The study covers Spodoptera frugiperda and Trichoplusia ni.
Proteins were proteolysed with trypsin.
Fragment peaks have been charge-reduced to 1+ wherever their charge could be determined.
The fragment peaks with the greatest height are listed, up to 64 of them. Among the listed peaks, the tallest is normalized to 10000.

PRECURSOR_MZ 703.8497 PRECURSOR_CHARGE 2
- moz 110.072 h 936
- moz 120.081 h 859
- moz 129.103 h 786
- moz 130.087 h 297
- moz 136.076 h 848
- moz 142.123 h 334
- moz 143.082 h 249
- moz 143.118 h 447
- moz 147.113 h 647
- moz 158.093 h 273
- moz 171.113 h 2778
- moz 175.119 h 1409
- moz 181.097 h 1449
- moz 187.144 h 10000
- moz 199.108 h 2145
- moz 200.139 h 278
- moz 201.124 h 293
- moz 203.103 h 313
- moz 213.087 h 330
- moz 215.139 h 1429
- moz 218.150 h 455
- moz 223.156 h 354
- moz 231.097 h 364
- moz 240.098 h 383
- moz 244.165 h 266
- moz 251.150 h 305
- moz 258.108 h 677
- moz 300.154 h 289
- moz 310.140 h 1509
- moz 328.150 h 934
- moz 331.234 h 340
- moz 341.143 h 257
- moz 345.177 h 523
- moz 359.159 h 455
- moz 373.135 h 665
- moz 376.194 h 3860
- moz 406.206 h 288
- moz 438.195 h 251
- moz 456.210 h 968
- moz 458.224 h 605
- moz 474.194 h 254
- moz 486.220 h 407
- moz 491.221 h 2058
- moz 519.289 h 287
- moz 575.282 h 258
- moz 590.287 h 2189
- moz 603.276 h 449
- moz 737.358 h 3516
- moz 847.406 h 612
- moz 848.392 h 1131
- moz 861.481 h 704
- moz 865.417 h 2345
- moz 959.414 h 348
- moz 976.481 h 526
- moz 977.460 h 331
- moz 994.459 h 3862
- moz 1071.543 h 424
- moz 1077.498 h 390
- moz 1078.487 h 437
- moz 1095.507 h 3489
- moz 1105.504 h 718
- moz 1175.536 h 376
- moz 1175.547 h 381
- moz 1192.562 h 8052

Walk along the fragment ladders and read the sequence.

The precursor at m/z 703.8497, charge 2+, has a neutral mass of 1405.685 Da.

The y ions, taken from the C-terminus, build up from water plus a proton (19.018):
y1 175.119: +156.101 = R
y3 376.194: +201.075 = a gap that may be N + S (this step gives no order)
y4 491.221: +115.027 = D
y5 590.287: +99.066 = V
y6 737.358: +147.071 = F
y7 865.417: +128.059 = Q
y8 994.459: +129.042 = E
y9 1095.507: +101.048 = T
y10 1192.562: +97.055 = P
Gap from the last y ion to MH+: 214.13 = a gap that may be L/I + T (this step gives no order)

Putting the steps together: <214.13>PTEQFVD<201.075>R. This is not a full sequence.

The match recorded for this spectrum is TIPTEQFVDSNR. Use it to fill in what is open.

214.13: TI, 214.132 by calculation
201.075: SN, 201.075 by calculation
The peptide's calculated mass is 1405.684 Da.

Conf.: 99%
Labelled peaks: {"120.081": "imm(F)", "158.093": "y1-NH3", "171.113": "internal PT-CO", "175.119": "y1", "181.097": "internal PT-H2O", "187.144": "a2", "199.108": "internal PT", "203.103": "internal TE-CO", "213.087": "internal TE-H2O", "215.139": "b2", "231.097": "internal TE", "240.098": "internal EQ-H2O", "258.108": "internal EQ", "310.140": "internal PTE-H2O", "328.150": "internal PTE", "359.159": "internal TEQ", "376.194": "y3", "456.210": "internal PTEQ", "474.194": "y4-NH3", "491.221": "y4", "590.287": "y5", "603.276": "internal PTEQF", "737.358": "y6", "847.406": "y7-H2O", "848.392": "y7-NH3", "865.417": "y7", "994.459": "y8", "1077.498": "y9-H2O", "1078.487": "y9-NH3", "1095.507": "y9", "1175.536": "y10-NH3", "1192.562": "y10"}